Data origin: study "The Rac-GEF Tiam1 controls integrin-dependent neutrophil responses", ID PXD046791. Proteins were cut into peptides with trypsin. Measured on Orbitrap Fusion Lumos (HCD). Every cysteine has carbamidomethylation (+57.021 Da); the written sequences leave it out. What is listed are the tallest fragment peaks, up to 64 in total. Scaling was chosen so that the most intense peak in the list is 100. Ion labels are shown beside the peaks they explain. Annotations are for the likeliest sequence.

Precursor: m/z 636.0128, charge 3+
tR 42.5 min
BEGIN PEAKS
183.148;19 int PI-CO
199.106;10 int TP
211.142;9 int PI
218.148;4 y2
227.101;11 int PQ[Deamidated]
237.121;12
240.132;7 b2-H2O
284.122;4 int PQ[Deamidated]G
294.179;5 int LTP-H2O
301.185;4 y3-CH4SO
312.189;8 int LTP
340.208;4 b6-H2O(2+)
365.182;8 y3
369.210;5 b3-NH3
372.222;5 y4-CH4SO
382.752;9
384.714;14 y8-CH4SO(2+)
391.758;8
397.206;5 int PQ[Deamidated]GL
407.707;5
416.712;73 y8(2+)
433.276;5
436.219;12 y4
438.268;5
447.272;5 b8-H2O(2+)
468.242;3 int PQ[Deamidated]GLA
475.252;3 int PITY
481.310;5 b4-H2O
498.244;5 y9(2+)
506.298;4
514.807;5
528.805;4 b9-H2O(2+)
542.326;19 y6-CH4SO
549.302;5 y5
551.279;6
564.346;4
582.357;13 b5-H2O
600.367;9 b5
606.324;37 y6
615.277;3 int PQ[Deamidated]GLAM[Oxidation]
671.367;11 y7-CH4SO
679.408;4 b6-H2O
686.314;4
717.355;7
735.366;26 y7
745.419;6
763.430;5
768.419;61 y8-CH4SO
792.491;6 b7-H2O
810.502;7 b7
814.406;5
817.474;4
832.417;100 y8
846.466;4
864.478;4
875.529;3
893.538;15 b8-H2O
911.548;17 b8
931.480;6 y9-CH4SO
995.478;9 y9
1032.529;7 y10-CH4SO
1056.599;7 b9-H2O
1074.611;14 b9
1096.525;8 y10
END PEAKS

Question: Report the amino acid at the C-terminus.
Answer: Lysine, written K.

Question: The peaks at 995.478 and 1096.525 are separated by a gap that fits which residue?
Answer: They sit 101.047 apart, and that matches threonine (T) (residue mass 101.048).

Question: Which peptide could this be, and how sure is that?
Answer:
#1 EKKLTPITYPQ[Deamidated]GLAM[Oxidation]AK (99%)